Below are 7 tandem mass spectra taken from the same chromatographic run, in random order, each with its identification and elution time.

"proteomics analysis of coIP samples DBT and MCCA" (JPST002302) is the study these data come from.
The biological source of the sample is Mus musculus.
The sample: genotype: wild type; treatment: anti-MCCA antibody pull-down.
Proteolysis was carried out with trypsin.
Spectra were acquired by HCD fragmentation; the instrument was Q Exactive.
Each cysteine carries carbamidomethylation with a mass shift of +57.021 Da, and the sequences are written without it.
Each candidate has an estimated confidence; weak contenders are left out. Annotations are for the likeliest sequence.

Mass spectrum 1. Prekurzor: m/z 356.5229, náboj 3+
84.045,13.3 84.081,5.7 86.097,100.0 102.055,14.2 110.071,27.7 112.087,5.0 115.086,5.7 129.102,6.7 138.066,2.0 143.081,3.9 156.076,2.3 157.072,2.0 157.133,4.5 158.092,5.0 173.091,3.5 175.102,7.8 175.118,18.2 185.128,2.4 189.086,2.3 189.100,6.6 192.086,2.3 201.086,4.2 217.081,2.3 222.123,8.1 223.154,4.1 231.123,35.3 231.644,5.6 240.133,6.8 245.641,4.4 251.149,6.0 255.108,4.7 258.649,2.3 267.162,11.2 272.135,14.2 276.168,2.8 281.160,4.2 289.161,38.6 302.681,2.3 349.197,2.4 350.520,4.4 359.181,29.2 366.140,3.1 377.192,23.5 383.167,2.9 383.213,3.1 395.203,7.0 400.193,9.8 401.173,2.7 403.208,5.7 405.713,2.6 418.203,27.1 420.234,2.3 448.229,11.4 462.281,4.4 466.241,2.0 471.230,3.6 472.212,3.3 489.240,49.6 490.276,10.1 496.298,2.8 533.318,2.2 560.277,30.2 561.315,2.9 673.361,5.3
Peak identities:
84.05  imm E-H2O
84.08  imm K-NH3
86.10  imm L/I
102.06  a1
110.07  imm H
112.09  imm R-NH3
115.09  internal AA-CO
143.08  internal AA
157.13  internal LA-CO
158.09  y1-NH3
173.09  internal AE-CO
175.12  y1
185.13  internal LA
189.10  b3-H2O++
201.09  internal AE
223.15  internal HL-CO
240.13  b2-H2O
245.64  b4-H2O++
251.15  internal HL
272.14  y2-NH3
281.16  b5-H2O++
289.16  y2
350.52  precursor-H2O+++
377.19  b3-H2O
395.20  b3
400.19  y3-H2O
401.17  y3-NH3
405.71  y7++
418.20  y3
471.23  y4-H2O
472.21  y4-NH3
489.24  y4
490.28  b4-H2O
560.28  y5
561.32  b5-H2O
673.36  y6
Peptide candidates: {"EKHLAAENR": 0.99}
Recorded at 4.9 min

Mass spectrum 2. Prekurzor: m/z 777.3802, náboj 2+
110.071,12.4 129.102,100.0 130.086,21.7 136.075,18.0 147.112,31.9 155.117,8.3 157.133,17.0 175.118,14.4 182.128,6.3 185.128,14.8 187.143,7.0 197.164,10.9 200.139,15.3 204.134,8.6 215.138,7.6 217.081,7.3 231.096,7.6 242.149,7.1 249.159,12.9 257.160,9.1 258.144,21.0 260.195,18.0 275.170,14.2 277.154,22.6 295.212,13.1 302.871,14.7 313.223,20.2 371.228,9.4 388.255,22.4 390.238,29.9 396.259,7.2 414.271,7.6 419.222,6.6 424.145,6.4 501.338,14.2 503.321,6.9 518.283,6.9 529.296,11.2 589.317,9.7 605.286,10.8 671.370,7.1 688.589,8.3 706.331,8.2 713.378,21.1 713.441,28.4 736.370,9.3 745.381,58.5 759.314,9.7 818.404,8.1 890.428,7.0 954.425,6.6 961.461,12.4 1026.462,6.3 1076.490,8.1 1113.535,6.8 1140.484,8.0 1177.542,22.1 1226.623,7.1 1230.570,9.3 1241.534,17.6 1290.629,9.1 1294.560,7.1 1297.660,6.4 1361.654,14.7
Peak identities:
129.10  y1-H2O
130.09  y1-NH3
147.11  y1
182.13  b2-H2O
200.14  b2
260.20  y2
295.21  b3-H2O
313.22  b3
371.23  y3-H2O
396.26  b4-H2O
414.27  b4
518.28  y4
529.30  b5
589.32  y5
671.37  b7
745.38  precursor-CH4SO++
818.40  b8
890.43  y8-CH4SO
954.43  y8
961.46  y9-CH4SO
1076.49  y10-CH4SO
1140.48  y10
1177.54  y11-CH4SO
1230.57  b12-CH4SO
1241.53  y11
1294.56  b12
1361.65  y13-CH4SO
Peptide candidates: {"KAITDAAM[Oxidation]M[Oxidation]AEELK": 0.99}
Recorded at 15.0 min

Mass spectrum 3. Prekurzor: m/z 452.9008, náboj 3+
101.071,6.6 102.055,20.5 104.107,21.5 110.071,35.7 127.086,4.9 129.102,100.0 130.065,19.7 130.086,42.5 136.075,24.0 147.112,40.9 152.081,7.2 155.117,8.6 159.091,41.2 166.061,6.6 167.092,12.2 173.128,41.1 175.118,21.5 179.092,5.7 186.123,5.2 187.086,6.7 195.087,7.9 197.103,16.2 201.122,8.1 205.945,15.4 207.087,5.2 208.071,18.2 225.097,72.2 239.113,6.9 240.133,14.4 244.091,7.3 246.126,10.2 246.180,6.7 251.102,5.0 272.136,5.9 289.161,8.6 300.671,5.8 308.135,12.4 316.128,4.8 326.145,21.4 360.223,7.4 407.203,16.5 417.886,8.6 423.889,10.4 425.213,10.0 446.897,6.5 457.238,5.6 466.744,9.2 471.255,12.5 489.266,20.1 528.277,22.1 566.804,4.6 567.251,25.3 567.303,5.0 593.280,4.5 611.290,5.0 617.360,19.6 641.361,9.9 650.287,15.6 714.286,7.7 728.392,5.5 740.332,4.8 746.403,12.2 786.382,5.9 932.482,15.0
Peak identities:
102.06  imm E
110.07  imm H
129.10  y1-H2O
130.09  y1-NH3
147.11  y1
159.09  imm W
173.13  internal TV-CO
197.10  a2
201.12  internal TV
207.09  b2-H2O
225.10  b2
239.11  internal HT
244.09  internal EN
246.18  y2
300.67  y5-NH3++
308.14  b3-H2O
316.13  internal WE
326.15  b3
360.22  y3
407.20  b4-H2O
423.89  y10+++
425.21  b4
446.90  precursor-H2O+++
466.74  y7++
471.26  y4-H2O
489.27  y4
566.80  y9++
567.30  y9++ isotope
593.28  b5-H2O
611.29  b5
617.36  y5
728.39  y6-H2O
740.33  b6
746.40  y6
932.48  y7
Peptide candidates: {"SHTVWEKENVK": 0.99}
Recorded at 8.2 min

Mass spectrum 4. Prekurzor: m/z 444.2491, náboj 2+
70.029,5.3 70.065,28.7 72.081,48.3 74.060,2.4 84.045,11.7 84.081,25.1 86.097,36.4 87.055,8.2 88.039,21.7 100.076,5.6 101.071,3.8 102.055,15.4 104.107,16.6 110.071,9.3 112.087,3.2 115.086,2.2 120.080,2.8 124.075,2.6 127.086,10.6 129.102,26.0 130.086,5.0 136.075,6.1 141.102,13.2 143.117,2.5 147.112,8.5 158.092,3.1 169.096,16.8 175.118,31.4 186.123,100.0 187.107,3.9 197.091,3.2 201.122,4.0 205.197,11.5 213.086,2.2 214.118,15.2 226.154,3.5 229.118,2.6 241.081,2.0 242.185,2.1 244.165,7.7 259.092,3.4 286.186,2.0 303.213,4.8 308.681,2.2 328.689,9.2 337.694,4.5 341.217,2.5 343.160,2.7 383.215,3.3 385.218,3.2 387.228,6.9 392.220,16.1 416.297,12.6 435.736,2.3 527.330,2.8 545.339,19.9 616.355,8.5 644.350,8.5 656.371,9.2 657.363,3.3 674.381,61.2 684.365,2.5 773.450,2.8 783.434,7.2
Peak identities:
72.08  imm V
84.05  imm E-H2O
84.08  imm K-NH3
86.10  imm L/I
87.06  a1
102.06  imm E
112.09  imm R-NH3
158.09  y1-NH3
175.12  y1
186.12  a2
197.09  b2-NH3
201.12  internal VE-CO
214.12  b2
229.12  internal VE
241.08  internal EE-H2O
242.19  internal LK
259.09  internal EE
286.19  y2-NH3
303.21  y2
328.69  y5-H2O++
337.69  y5++
343.16  b3
387.23  y6++
416.30  y3
435.74  precursor-NH3++
527.33  y4-H2O
545.34  y4
656.37  y5-H2O
674.38  y5
773.45  y6
Peptide candidates: {"NVEELKR": 0.99}
Recorded at 6.4 min

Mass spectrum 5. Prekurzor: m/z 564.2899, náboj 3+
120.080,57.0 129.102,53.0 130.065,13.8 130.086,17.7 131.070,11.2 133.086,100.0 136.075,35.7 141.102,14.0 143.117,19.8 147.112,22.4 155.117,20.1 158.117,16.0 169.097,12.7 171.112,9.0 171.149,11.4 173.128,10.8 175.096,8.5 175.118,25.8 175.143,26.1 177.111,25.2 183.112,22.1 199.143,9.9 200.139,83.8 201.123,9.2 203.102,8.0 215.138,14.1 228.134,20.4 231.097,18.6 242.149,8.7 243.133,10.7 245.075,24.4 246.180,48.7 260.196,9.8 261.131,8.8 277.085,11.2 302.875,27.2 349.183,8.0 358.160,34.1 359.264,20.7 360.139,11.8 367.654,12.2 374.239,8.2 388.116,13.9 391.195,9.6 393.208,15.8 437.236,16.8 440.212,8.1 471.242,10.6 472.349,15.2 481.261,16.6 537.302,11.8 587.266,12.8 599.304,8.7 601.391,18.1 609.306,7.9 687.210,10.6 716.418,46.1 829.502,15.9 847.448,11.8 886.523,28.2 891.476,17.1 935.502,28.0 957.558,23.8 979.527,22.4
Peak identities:
129.10  y1-H2O
130.09  y1-NH3
147.11  y1
200.14  a2
228.13  b2
242.15  internal AGL
246.18  y2
358.16  internal LDE
359.26  y3
360.14  internal TEE
440.21  b4-H2O
471.24  internal LDEI
472.35  y4
587.27  b5
601.39  y5
716.42  y6
829.50  y7
886.52  y8
957.56  y9
Peptide candidates: {"NLTEEM[Oxidation]AGLDEIIVK": 0.99}
Recorded at 30.0 min

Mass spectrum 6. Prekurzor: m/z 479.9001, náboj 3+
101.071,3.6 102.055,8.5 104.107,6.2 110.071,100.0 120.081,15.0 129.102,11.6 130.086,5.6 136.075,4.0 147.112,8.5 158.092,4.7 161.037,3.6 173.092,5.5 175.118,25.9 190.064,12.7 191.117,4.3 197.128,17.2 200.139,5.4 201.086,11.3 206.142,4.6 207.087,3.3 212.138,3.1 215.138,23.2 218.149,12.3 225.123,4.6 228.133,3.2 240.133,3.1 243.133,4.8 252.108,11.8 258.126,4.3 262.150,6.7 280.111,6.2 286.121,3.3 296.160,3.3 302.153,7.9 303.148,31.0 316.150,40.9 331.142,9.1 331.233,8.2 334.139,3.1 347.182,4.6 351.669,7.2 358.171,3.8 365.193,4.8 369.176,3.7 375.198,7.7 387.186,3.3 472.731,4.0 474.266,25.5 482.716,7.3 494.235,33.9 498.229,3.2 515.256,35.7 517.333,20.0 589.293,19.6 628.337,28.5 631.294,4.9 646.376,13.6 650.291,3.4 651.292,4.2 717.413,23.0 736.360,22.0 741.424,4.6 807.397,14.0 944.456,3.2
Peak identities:
102.06  imm E
110.07  imm H
120.08  imm F
158.09  y1-NH3
173.09  internal AE-CO
175.12  y1
200.14  internal NL-CO
201.09  internal AE
228.13  internal NL
252.11  b2
316.15  b5++
334.14  internal AFD
347.18  b3-H2O
351.67  b6++
358.17  y3-NH3
365.19  b3
375.20  y3
472.73  y8++
474.27  y4
482.72  b8++
494.24  b4
589.29  y5
631.29  b5
736.36  y6
807.40  y7
944.46  y8
Peptide candidates: {"HNLEHAFDVAER": 0.99}
Further peaks fit a co-eluting peptide: ELAESVIAK (2+), giving y1 147.11, y2 218.15, b2 243.13, y3 331.23, y5 517.33, y6 646.38, y7 717.41
Recorded at 13.7 min

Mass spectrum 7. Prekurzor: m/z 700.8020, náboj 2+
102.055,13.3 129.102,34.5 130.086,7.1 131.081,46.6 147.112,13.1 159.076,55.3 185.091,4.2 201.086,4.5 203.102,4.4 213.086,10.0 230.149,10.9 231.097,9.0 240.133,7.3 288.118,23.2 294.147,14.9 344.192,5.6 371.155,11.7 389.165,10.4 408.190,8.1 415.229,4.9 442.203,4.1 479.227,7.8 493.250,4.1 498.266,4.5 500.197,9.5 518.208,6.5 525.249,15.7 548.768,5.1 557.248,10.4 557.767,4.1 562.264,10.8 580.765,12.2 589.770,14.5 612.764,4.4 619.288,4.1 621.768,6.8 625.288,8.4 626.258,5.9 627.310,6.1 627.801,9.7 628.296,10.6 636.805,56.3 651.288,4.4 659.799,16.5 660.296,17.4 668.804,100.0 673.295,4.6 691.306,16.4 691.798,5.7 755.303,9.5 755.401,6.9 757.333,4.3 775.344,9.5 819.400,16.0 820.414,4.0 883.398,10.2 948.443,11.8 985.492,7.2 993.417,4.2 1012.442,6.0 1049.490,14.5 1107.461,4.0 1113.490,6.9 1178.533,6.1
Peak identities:
102.06  imm E
129.10  y1-H2O
130.09  y1-NH3
131.08  a2
147.11  y1
159.08  b2
230.15  y2-CH4SO
288.12  b3
294.15  y2
344.19  y3-CH4SO
371.16  b4-H2O
389.17  b4
408.19  y3
415.23  y4-CH4SO
442.20  y7++
479.23  y4
500.20  b5-H2O
518.21  b5
525.25  y9-CH4SO++
557.25  y9++
562.26  y5-CH4SO
589.77  y10-CH4SO++
612.76  y10-H2O++
621.77  y10++
626.26  y5
628.30  b6-H2O
668.80  precursor-CH4SO++
691.31  y6-CH4SO
691.80  precursor-H2O++
755.30  y6
757.33  b7-H2O
775.34  b7
819.40  y7-CH4SO
883.40  y7
948.44  y8-CH4SO
993.42  b9
1012.44  y8
1049.49  y9-CH4SO
1107.46  b10
1113.49  y9
1178.53  y10-CH4SO
Peptide candidates: {"SAETEKEM[Oxidation]ANM[Oxidation]K": 0.99}
Recorded at 4.9 min